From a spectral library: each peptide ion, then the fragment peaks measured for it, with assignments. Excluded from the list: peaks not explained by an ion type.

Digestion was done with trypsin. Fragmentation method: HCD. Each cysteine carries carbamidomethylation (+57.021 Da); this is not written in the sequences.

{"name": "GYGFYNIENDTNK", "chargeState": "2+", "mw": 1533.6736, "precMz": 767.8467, "peaks": {"177.103": [35, "internal GF-28"],"193.097": [86, "a(2)"],"205.099": [15, "internal GF"],"221.092": [43, "b(2)"],"261.156": [35, "y(2)"],"278.113": [100, "b(3)"],"357.177": [12, "internal NIE"],"397.186": [13, "a(4)"],"425.184": [15, "b(4)"],"477.233": [17, "y(4)"],"591.275": [40, "y(5)"],"702.308": [12, "y(6)-18"],"720.315": [74, "y(6)"],"833.404": [50, "y(7)"],"947.437": [89, "y(8)"],"1110.500": [84, "y(9)"],"1314.588": [23, "y(11)"]}}
Confidence in the match: 0.99

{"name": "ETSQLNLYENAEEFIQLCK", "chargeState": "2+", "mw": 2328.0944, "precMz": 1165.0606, "peaks": {"198.088": [16, "internal SQ-18"],"216.098": [38, "internal SQ"],"242.150": [14, "internal QL"],"299.134": [13, "internal TSQ-18"],"300.121": [10, "b(3)-18"],"307.144": [56, "y(2)"],"317.145": [29, "internal TSQ"],"341.217": [18, "internal LNL"],"420.229": [49, "y(3)"],"428.174": [53, "b(4)-18"],"446.188": [23, "b(4)"],"530.272": [19, "y(4)-18"],"531.265": [33, "y(4)-17"],"541.266": [30, "b(5)-18"],"548.287": [87, "y(4)"],"559.267": [20, "b(5)"],"656.288": [26, "b(6)-17"],"661.367": [40, "y(5)"],"673.327": [13, "b(6)"],"768.388": [29, "b(7)-18"],"769.373": [25, "b(7)-17"],"786.400": [16, "b(7)"],"808.443": [39, "y(6)"],"932.443": [15, "b(8)-17"],"937.491": [47, "y(7)"],"1066.525": [29, "y(8)"],"1137.561": [26, "y(9)"],"1251.592": [48, "y(10)"],"1380.656": [82, "y(11)"],"1543.718": [100, "y(12)"],"1656.786": [35, "y(13)"],"1753.824": [17, "y(14)-17"],"1770.820": [59, "y(14)"],"1883.916": [26, "y(15)"]}}
Confidence in the match: 0.99

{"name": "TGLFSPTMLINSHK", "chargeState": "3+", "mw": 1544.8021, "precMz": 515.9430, "peaks": {"159.079": [56, "b(2)"],"272.163": [25, "b(3)"],"371.202": [21, "y(3)"],"485.250": [40, "y(4)"],"520.781": [100, "y(9)^2"],"564.297": [26, "y(10)^2"],"598.332": [60, "y(5)"],"711.417": [76, "y(6)"],"842.457": [54, "y(7)"],"943.503": [40, "y(8)"],"1040.553": [53, "y(9)"],"1127.593": [17, "y(10)"]}}
Confidence in the match: 0.99

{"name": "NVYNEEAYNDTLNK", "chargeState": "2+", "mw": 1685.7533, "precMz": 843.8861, "peaks": {"186.124": [100, "a(2)"],"200.140": [6, "internal LN-28"],"214.119": [43, "b(2)"],"228.135": [3, "internal LN"],"243.144": [3, "y(2)-18"],"244.095": [9, "internal NE"],"261.157": [12, "y(2)"],"278.114": [15, "internal YN"],"373.134": [7, "internal NEE"],"374.242": [6, "y(3)"],"377.181": [17, "b(3)"],"407.158": [6, "internal YNE"],"475.289": [16, "y(4)"],"590.318": [5, "y(5)"],"620.274": [4, "b(5)"],"704.362": [13, "y(6)"],"867.423": [21, "y(7)"],"938.461": [30, "y(8)"],"1049.490": [5, "y(9)-18"],"1050.474": [4, "y(9)-17"],"1067.500": [24, "y(9)"],"1310.590": [20, "y(11)"],"1456.637": [7, "y(12)-17"],"1473.654": [26, "y(12)"]}}
Confidence in the match: 0.99

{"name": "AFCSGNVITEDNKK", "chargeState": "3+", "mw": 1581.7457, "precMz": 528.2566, "peaks": {"172.072": [8, "internal GN"],"191.118": [100, "a(2)"],"197.128": [8, "internal IT-18"],"215.140": [8, "internal IT"],"219.114": [18, "b(2)"],"220.074": [12, "internal CS-28"],"243.145": [9, "internal NK"],"248.072": [18, "internal CS"],"259.104": [11, "internal SGN"],"275.209": [10, "y(2)"],"305.094": [7, "internal CSG"],"308.106": [7, "internal FC"],"358.172": [18, "internal DNK"],"389.252": [18, "y(3)"],"419.134": [18, "internal CSGN"],"504.277": [17, "y(4)"],"633.319": [14, "y(5)"],"637.247": [7, "b(6)"],"682.832": [13, "y(12)^2"],"734.369": [80, "y(6)"],"829.436": [10, "y(7)-18"],"847.454": [54, "y(7)"],"946.526": [13, "y(8)"],"1117.586": [12, "y(10)"]}}
Confidence in the match: 0.99

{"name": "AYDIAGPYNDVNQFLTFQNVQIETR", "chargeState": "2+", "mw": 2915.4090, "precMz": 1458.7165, "peaks": {"207.113": [13, "a(2)"],"276.134": [12, "internal QF"],"276.167": [61, "y(2)"],"279.098": [13, "internal YD"],"350.134": [75, "b(3)"],"375.169": [13, "internal PYN"],"405.208": [63, "y(3)"],"490.198": [18, "internal PYND"],"518.296": [38, "y(4)"],"646.360": [74, "y(5)"],"745.432": [21, "y(6)"],"859.469": [60, "y(7)"],"987.525": [42, "y(8)"],"1134.593": [65, "y(9)"],"1235.648": [100, "y(10)"],"1348.732": [66, "y(11)"],"1495.786": [37, "y(12)"],"1623.849": [31, "y(13)"],"1624.856": [40, "y(13) 13C"],"1737.875": [56, "y(14)"]}}
Confidence in the match: 0.99